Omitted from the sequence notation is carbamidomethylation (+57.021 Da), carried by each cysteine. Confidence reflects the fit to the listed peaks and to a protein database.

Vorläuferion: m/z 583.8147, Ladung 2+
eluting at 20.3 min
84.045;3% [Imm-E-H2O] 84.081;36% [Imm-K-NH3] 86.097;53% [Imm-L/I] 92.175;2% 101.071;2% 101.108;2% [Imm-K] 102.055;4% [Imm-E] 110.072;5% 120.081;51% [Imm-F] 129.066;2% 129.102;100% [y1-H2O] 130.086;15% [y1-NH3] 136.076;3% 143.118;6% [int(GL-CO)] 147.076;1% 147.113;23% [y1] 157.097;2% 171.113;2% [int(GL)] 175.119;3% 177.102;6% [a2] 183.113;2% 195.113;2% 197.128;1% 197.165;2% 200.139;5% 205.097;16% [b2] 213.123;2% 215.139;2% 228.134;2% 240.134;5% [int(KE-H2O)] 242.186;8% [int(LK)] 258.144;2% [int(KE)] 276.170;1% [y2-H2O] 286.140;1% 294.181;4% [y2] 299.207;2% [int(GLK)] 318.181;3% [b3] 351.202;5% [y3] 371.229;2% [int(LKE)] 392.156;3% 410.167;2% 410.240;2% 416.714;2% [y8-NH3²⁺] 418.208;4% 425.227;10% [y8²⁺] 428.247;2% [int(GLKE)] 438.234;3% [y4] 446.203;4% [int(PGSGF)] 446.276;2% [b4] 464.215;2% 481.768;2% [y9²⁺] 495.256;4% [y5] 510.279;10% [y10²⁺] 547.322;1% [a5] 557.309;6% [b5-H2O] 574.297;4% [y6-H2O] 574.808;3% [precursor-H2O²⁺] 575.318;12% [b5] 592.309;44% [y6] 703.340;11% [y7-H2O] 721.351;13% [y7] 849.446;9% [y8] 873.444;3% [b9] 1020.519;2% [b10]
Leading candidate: FGLKEPGSGFK
Probability: 99%
Other candidates: nothing close
Mods: none; Intensity explained: 91%; Bonds covered: 10 of 10; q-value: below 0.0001; Protein match: Glucose-6-phosphate 1-dehydrogenase (zwf, B6ERV7); Neutral mass: 1165.615 Da; Residues the ladder does not order: none

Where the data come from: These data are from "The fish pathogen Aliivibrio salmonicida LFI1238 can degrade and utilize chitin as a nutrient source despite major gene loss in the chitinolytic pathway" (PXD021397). The sample analysed here came from Aliivibrio salmonicida LFI1238. Digestion: trypsin. Acquisition details: instrument Q Exactive, fragmentation HCD.